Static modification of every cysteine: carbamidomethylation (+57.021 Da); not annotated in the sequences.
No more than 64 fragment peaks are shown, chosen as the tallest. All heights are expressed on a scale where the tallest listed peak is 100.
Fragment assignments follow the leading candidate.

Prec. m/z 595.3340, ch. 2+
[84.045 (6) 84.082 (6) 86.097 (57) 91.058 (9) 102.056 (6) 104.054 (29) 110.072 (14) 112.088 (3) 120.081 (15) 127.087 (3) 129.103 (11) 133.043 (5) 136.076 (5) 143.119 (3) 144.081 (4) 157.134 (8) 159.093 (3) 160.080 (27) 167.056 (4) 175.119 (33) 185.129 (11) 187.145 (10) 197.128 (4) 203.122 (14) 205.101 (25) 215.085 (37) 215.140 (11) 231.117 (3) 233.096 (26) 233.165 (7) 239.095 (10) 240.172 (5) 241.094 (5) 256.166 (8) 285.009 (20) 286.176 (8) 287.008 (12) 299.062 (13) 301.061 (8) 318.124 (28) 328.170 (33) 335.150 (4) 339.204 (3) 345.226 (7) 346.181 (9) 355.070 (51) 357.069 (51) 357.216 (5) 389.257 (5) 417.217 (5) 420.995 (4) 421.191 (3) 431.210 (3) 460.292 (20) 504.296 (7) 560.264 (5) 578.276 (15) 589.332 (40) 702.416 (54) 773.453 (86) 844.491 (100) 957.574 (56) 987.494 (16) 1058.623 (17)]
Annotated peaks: 175.119 (y1); 460.292 (y4); 589.332 (y5); 702.416 (y6); 773.453 (y7); 844.491 (y8); 957.574 (y9); 1058.623 (y10); 233.096 (b2); 346.181 (b3); 417.217 (b4); 215.085 (b2-H2O); 328.170 (b3-H2O); 205.101 (a2); 157.134 (int(LA-CO)); 185.129 (int(LA)); 187.145 (int(TL-CO)); 197.128 (int(TL-H2O)); 215.140 (int(TL)); 256.166 (int(LAA)); 286.176 (int(TLA)); 357.216 (int(TLAA)); 84.045 (Imm-E-H2O); 86.097 (Imm-L/I); 102.056 (Imm-E); 104.054 (Imm-M); 112.088 (Imm-R-NH3)
Possible identities:
#1 MTLAALEATLR, probability 0.99
Mods: none
Molecular formula: C51H92N14O16S
Mass error: -0.2 ppm
Bonds covered: 8 of 10
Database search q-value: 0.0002
Species: Enterobacter cloacae
Precursor neutral mass: 1188.653 Da

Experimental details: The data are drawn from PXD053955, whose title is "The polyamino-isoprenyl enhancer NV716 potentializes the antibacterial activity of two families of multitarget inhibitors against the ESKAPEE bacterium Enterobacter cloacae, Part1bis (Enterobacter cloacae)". Organism(s): Enterobacter cloacae. Conditions of this sample: strain: ATCC 23355; material: cell lysate; extract: streptavidin enrichment of click-labelled proteins. Proteolysis: trypsin. Instrument: Q Exactive Plus. Processing: isotope clusters collapsed and converted to charge 1; other peaks left as measured.